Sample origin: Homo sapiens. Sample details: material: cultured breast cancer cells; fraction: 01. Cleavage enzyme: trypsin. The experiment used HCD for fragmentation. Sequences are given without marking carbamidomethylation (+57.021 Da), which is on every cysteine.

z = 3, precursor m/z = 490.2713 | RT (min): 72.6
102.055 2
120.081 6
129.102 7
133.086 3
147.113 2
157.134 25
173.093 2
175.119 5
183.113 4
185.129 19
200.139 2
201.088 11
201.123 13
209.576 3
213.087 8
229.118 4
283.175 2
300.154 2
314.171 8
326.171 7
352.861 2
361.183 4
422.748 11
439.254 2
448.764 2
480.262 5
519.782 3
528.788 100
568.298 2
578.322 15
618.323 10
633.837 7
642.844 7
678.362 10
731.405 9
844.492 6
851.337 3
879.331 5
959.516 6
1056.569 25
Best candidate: LAEVPDLLEKGER
Match probability: 0.99
PTMs: none; Monoisotopic mass: 1467.7933 Da; Bonds covered: 10 of 12
Ion assignments:
175.12 y1
361.18 y3
618.32 y5
731.41 y6
844.49 y7
422.75 y7 2+
959.52 y8
480.26 y8 2+
1056.57 y9
528.79 y9 2+
578.32 y10 2+
642.84 y11 2+
678.36 y12 2+
185.13 b2
314.17 b3
519.78 y9-H2O 2+
633.84 y11-H2O 2+
157.13 a2
173.09 internal AE-CO
201.09 internal AE
201.12 internal EV-CO
213.09 internal PD
229.12 internal EV
300.15 internal AEV
326.17 internal EVP
439.25 internal PDLL
568.30 internal PDLLE
102.06 imm E